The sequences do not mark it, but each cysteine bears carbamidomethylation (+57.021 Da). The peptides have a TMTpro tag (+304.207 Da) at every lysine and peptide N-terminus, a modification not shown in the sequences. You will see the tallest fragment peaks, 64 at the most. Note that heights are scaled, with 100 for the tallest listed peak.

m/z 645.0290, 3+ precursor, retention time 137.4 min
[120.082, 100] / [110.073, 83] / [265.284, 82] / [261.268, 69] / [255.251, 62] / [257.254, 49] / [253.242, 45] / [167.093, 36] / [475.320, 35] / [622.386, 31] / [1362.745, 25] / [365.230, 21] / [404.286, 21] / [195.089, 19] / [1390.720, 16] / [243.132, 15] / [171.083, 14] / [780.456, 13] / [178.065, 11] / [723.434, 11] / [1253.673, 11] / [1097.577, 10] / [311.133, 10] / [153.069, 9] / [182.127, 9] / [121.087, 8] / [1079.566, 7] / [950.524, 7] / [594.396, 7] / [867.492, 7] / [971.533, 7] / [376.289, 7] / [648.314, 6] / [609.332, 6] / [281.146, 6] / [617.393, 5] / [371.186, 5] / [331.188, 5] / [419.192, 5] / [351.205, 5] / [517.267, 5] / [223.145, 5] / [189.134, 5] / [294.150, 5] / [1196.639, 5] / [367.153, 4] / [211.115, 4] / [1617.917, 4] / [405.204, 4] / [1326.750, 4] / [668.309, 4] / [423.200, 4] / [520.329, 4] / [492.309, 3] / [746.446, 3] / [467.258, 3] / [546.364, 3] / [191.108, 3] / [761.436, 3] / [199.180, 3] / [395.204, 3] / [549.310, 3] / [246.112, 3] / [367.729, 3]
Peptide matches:
#1 VAFTGSTEVGHLIQVA | confident, 99%
Modified residues: only the fixed ones | Theoretical neutral mass: 1932.0641 Da | Precursor error: +0.5 ppm | Precursor neutral mass: 1932.065 Da | Specificity: one end was not made by the enzyme | Order not fixed by the main ion series: T7-E8, L12-A16
Peak annotations: 404.286 (b1), 475.320 (b2), 622.386 (b3), 723.434 (b4), 780.456 (b5), 867.492 (b6), 1097.577 (b8), 1196.639 (b9), 1253.673 (b10), 1390.720 (b11), 950.524 (b7-H2O), 1079.566 (b8-H2O), 376.289 (a1), 594.396 (a3), 423.200 (internal-EVGH), 110.073 (immonium H), 120.082 (immonium F), 121.087 (immonium F M+1)

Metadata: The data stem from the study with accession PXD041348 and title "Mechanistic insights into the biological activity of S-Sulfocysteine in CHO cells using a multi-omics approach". Source organism: Cricetulus griseus. Cell pellets lysed in RIPA, reduced/alkylated, on-bead trypsin digestion (KingFisher), TMTpro 16plex labeling, mixed, high-pH reversed-phase fractionation; nanoLC on Aurora C18 column with timsTOF Pro in DDA-PASEF positive mode. The sample: run type: fraction series; strain: CHO-K1 GS; material: cells; extract: tryptic peptides, high pH reversed-phase fraction; fraction: fraction 3. Enzymatic digestion was performed using trypsin. The spectra were recorded on timsTOF Pro.